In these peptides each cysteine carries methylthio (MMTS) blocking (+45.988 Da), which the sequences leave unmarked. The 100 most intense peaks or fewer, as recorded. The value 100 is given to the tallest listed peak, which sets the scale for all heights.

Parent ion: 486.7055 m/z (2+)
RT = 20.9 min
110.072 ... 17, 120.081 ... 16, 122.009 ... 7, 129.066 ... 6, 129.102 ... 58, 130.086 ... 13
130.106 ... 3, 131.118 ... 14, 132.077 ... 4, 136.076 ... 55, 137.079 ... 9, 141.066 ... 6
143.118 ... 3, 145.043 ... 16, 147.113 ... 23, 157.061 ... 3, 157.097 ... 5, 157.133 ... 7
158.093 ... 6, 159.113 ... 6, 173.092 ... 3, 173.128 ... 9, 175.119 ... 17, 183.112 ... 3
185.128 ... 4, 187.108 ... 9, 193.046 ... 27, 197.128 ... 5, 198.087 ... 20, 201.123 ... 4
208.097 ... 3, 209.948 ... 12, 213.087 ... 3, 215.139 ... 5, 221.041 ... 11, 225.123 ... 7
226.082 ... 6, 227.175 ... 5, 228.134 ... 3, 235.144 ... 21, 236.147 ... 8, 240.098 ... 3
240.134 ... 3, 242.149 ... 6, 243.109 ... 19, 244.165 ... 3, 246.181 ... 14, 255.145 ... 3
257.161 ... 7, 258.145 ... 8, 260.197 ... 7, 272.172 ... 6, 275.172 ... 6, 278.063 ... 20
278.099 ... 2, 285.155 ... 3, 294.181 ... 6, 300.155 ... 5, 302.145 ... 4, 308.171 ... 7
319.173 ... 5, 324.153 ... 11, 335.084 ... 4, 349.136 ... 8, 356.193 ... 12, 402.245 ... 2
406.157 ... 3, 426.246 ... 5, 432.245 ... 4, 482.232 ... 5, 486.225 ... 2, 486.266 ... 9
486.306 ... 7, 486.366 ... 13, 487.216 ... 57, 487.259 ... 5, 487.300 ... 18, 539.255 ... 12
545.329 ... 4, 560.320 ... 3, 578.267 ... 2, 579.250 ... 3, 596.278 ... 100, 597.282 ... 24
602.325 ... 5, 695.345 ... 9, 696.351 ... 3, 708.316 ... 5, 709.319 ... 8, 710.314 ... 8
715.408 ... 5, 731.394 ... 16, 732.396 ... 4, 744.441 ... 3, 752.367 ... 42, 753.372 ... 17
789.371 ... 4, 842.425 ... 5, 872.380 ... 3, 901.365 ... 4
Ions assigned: 175.12 [y1], 319.17 [y3], 482.23 [y4], 539.26 [y5], 596.28 [y6], 695.35 [y7], 752.37 [y8], 901.37 [y9], 221.04 [b2], 278.06 [b3], 158.09 [y1-NH3], 302.15 [y3-NH3], 578.27 [y6-H2O], 579.25 [y6-NH3], 193.05 [a2], 136.08 [imm Y], 137.08 [imm Y isotope], 597.28 [y6 isotope], 696.35 [y7 isotope], 753.37 [y8 isotope]
Call: ACGVGGYGSR
Chance of being right: 0.99
PTMs: only the fixed ones; Formula: C38H61N13O13S2; Precursor error: +1.2 ppm; Intensity explained: 35%; Backbone bonds with an ion: 8 of 9; Source protein: Keratin, type II cytoskeletal 5 (KRT5, P13647); Location: 54-63; Taxon: Homo sapiens; Stretches of unproven order: G8-S9

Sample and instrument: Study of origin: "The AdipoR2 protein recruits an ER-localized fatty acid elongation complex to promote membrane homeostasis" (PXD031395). Species listed for the study: Caenorhabditis elegans and Homo sapiens. Anti-HA co-immunoprecipitation proteomics to find interaction partners of the membrane fluidity regulators AdipoR2 (HA-tagged, stably expressed in HEK293 cells, with or without palmitic acid) and its C. elegans homolog PAQR-2 (endogenously HA-tagged). Tagged samples were compared with untagged controls in two independent rounds per organism. Sample details: strain: HEK293; material: cells; genotype: HA::AdipoR2 stable expression; extract: anti-HA immunoprecipitate; method: Q Exactive HF, HCD. Proteolytic enzyme: trypsin. Precursor fragmentation: HCD.